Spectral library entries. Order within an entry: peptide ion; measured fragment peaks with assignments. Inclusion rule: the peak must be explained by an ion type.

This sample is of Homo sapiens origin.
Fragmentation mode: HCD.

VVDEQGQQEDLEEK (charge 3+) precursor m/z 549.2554
(1075.4836 21) "y(9)"
(1058.4622 13) "y(9)-NH3"
(1001.4367 11) "y(8)-NH3"
(890.4060 53) "y(7)"
(873.3808 55) "y(7)-NH3"
(872.3986 17) "y(7)-H2O"
(762.3488 82) "y(6)"
(756.3460 7) "b(7)"
(744.3348 18) "y(6)-H2O"
(633.3068 72) "y(5)"
(628.2896 14) "b(6)"
(610.2848 7) "b(6)-H2O"
(571.2700 21) "b(5)"
(518.2810 44) "y(4)"
(500.7295 9) "y(8)-H2O^2+"
(443.2128 22) "b(4)"
(436.7025 16) "y(7)-H2O^2+"
(430.1545 14) "int DEQG"
(405.1964 27) "y(3)"
(387.1866 34) "y(3)-H2O"
(373.1342 30) "int DEQ"
(355.1237 12) "int DEQ-H2O"
(344.1455 9) "int VDE"
(314.1733 22) "b(3)"
(314.1432 7) "int QGQ"
(276.1542 50) "y(2)"
(259.0909 8) "int EE"
(258.1447 35) "y(2)-H2O"
(258.1083 13) "int EQ"
(245.0760 47) "int DE"
(243.1330 8) "int LE"
(241.0801 11) "int EE-H2O"
(240.0968 20) "int EQ-H2O"
(229.1181 7) "int DL"
(217.0811 23) "int DE-CO"
(215.1020 9) "int VD"
(201.1228 8) "int DL-CO"
(199.1435 48) "b(2)"
(186.0866 27) "int QG"
(171.1486 100) "a(2)"
(147.1123 22) "y(1)"
(130.0857 10) "y(1)-NH3"
(129.1019 20) "y(1)-H2O"
Assignment confidence: very high, 99%